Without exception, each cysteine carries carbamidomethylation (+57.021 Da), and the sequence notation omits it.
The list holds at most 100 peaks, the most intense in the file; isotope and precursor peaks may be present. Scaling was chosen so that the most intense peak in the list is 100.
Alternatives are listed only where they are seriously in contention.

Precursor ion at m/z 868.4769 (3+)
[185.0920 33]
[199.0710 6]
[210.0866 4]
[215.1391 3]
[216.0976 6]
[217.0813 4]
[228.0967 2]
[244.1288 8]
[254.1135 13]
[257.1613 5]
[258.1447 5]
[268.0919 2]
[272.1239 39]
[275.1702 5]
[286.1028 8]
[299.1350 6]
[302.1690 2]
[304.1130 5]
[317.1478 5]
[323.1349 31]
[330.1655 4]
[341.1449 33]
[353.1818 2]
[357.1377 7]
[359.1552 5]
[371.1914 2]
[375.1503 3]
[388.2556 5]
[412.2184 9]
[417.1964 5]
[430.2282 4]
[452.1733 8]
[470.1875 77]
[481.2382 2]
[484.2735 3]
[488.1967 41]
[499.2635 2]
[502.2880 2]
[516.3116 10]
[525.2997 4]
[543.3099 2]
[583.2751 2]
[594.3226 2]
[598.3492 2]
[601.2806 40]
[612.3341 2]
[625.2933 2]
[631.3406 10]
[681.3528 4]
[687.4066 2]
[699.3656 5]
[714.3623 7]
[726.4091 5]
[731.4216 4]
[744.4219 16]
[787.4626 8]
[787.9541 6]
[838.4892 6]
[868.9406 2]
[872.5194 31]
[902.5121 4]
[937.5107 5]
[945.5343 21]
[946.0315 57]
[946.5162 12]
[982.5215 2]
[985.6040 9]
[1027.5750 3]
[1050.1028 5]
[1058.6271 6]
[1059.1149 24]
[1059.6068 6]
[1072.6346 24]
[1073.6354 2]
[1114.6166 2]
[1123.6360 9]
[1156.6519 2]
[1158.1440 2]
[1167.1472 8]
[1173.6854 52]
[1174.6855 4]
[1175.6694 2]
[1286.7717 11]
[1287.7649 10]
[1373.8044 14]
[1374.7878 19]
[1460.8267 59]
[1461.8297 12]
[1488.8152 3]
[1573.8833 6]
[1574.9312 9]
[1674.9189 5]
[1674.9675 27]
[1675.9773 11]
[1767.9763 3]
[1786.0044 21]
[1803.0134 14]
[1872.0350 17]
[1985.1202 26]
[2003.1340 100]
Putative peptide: [Acetyl]-AASSEILSQTLSSITSIKLDQLQK [99%]
Elemental formula: C112H195N29O41
Calculated mass: 2602.4065 Da
Error: +0.9 ppm
Protein's organism: Sordaria macrospora
Fragment matches: 185.09 (b_2), 199.07 (SE-H2O internal), 215.14 (TL internal), 216.10 (SQ internal), 217.08 (SE internal), 244.13 (a_3), 254.11 (b_3-H2O), 257.16 (y_2-H2O), 258.14 (y_2-NH3), 272.12 (b_3), 275.17 (y_2), 286.10 (SSE-H2O internal), 299.14 (SQT-H2O internal), 302.17 (TLS internal), 304.11 (SSE internal), 317.15 (SQT internal), 330.17 (SEI internal), 341.14 (b_4-H2O), 359.16 (b_4), 375.15 (ASSE internal), 388.26 (y_3), 417.20 (SSEI internal), 430.23 (LSQT internal), 470.19 (b_5-H2O), 488.20 (b_5), 516.31 (y_4), 583.28 (b_6-H2O), 601.28 (b_6), 631.34 (y_5), 687.41 (y_12(2+)), 714.36 (b_7), 726.41 (y_6-H2O), 744.42 (y_6), 787.46 (y_14(2+)), 872.52 (y_7), 945.53 (y_17(2+)), 985.60 (y_8), 1050.10 (y_19-NH3(2+)), 1058.63 (y_19(2+)), 1072.63 (y_9), 1073.64 (y_9 iso1), 1114.62 (y_20-NH3(2+)), 1156.65 (y_10-NH3), 1158.14 (y_21-NH3(2+)), 1173.69 (y_10), 1174.69 (y_10 iso1), 1286.77 (y_11), 1287.76 (y_11 iso1), 1373.80 (y_12), 1460.83 (y_13), 1461.83 (y_13 iso1), 1674.97 (y_15), 1675.98 (y_15 iso1), 1786.00 (y_16-NH3), 1803.01 (y_16), 1872.04 (y_17-H2O), 1985.12 (y_18-H2O), 2003.13 (y_18)

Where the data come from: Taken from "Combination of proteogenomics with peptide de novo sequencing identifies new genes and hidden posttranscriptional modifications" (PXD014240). Source organism: Sordaria macrospora. Recorded for this sample: strain: R19027 (wild type); genotype: wild type; genome: PRJNA391581; material: mycelium; time: 7 days; medium: BMM liquid medium; method: trypsin digestion, pH 8. Cleaved with trypsin.